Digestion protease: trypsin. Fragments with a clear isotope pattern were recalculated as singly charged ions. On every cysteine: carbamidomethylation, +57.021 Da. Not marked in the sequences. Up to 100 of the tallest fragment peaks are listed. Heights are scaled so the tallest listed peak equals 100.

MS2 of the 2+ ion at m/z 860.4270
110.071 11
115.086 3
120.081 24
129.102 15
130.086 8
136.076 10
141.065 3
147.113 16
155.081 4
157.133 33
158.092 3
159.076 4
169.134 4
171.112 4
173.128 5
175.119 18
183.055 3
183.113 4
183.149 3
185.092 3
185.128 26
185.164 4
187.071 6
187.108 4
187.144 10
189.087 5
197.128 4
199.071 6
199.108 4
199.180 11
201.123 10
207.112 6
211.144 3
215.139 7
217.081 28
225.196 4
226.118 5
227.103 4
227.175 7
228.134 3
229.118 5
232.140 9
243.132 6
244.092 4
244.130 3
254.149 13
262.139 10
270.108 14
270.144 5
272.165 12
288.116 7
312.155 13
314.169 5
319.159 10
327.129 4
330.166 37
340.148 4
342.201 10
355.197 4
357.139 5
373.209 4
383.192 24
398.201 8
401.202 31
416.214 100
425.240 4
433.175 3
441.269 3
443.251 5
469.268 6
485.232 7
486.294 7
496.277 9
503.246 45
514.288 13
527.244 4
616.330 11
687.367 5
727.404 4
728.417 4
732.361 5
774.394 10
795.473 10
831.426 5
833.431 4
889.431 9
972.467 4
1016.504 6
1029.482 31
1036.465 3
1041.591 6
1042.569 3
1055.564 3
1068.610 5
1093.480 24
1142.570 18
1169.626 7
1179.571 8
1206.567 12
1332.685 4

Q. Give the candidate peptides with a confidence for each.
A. AISELLGM(ox)DSALSPGDK
Probability: 99%

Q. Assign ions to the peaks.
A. 129.102: y(1)-H2O, 130.086: y(1)-NH3, 141.065: SA-H2O internal, 147.113: y(1), 155.081: PG internal, 157.133: a(2), 159.076: SA internal, 171.112: LG internal, 173.128: IS-CO internal, 183.113: IS-H2O internal, 185.092: SP internal, 185.128: b(2), 189.087: SE-CO internal, 199.071: SE-H2O internal, 199.180: LL-CO internal, 201.123: IS internal, 215.139: EL-CO internal, 217.081: SE internal, 227.175: LL internal, 243.132: EL internal, 244.130: y(2)-H2O, 254.149: b(3)-H2O, 262.139: y(2), 270.108: PGD internal, 312.155: ISE-H2O internal, 319.159: y(3), 330.166: ISE internal, 355.197: LSPG internal, 357.139: SPGD internal, 373.209: a(4), 383.192: b(4)-H2O, 398.201: y(4)-H2O, 401.202: b(4), 416.214: y(4), 433.175: LGM(ox)D internal, 443.251: ISEL internal, 485.232: y(5)-H2O, 486.294: a(5), 496.277: b(5)-H2O, 503.246: y(5), 514.288: b(5), 616.330: y(6), 687.367: y(7), 774.394: y(8), 831.426: b(8), 889.431: y(9), 972.467: y(10)-CH4SO, 1029.482: y(11)-CH4SO, 1036.465: y(10), 1093.480: y(11), 1142.570: y(12)-CH4SO, 1206.567: y(12)

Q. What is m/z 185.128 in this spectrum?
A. m/z 185.128: b(2), the first 2 residues (AI), charge 1+.

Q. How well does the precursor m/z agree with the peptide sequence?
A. The error is -0.1 ppm relative to the theoretical m/z of 860.4271.

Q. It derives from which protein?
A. Rab5 GDP/GTP exchange factor isoform X1 (LOC118266918, A0A9R0EI99, Spodoptera frugiperda), residues 285 to 301 (other genes whose proteins hold it: 1).